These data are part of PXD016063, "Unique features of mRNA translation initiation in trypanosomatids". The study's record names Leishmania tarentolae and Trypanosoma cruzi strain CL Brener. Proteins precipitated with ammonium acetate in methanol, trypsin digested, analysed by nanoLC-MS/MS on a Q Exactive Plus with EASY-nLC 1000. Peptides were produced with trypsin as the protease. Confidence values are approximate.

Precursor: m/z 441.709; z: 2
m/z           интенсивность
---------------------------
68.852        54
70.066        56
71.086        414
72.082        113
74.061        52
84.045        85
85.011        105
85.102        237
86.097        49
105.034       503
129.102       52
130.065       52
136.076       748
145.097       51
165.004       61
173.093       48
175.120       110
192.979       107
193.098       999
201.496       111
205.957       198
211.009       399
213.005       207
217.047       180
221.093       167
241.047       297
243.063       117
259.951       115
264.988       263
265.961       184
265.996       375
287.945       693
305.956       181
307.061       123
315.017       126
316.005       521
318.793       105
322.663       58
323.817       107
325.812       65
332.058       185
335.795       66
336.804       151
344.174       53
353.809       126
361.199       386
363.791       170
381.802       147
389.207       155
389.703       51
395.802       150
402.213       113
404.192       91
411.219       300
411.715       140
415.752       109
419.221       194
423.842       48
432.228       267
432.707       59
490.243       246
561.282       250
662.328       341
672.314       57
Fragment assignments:
- y1, 175.12
- y2, 361.20
- y3, 490.24
- y4, 561.28
- y5, 662.33
- b2, 221.09
- y2-NH3, 344.17
- y5-H2O 2+, 322.66
- y6-H2O 2+, 404.19
- a2, 193.10
- prec-H2O 2+, 432.71
- imm(T), 74.06
- imm(E-H2O), 84.05
- imm(Y), 136.08
Top hit: GYTAEWR
Confidence: 0.98
PTMs: none
Formula: C40H55N11O12
Theoretical neutral mass: 881.4032 Da
Explained intensity: 30%
Bond coverage: 5 of 6
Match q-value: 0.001
Order not shown by the fragments: G1-Y2